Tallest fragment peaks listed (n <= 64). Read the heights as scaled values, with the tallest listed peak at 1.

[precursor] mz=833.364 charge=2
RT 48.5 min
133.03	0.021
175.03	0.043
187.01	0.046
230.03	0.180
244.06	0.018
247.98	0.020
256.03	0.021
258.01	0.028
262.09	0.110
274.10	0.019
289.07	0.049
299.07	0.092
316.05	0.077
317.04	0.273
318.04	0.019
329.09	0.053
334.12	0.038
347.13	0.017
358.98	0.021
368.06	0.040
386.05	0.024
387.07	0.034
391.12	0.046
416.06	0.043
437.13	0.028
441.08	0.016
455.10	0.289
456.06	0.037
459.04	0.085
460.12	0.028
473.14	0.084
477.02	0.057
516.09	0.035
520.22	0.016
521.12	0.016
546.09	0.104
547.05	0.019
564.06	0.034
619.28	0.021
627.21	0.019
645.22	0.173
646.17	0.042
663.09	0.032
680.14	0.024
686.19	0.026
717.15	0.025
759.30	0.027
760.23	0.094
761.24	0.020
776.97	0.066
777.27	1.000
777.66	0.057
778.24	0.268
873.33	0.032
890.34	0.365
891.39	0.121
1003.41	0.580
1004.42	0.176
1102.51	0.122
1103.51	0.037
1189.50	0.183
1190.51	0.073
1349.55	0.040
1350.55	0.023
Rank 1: [+43.0058]-GESC[+57.0215]SVLLPC[+57.0215]EESR
Assignment confidence: very likely
Also possible: none found
Mods: carbamylation on the N-terminus, carbamidomethylation on C4 and carbamidomethylation on C10; Elemental formula: C65H108N20O27S2; Matched intensity: 72%; Measured neutral mass: 1664.713 Da; Order not fixed by the main ion series: G1-E2
Ions assigned:
y6	777.27
y8	1003.41
y7	890.34
b3	317.04
y10	1189.50
b2	230.03
y8 isotope	1004.42
b6-18	645.22
y9	1102.51
y7 isotope	891.39
y2	262.09
b5-18	546.09
y6-17	760.23
b3-18	299.07
b4-18	459.04
y10 isotope	1190.51
b4	477.02
a3	289.07
y3	391.12
y1	175.03
y11	1349.55
y9 isotope	1103.51
b5	564.06
y7-17	873.33
b4-18 isotope	460.12
y5	680.14
y11 isotope	1350.55
y6-17 isotope	761.24
y2-18	244.06
y4	520.22

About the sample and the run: Cleavage enzyme: trypsin. The peptide ions were fragmented by HCD. Fragments were measured at unit resolution, so match them within 0.5 m/z.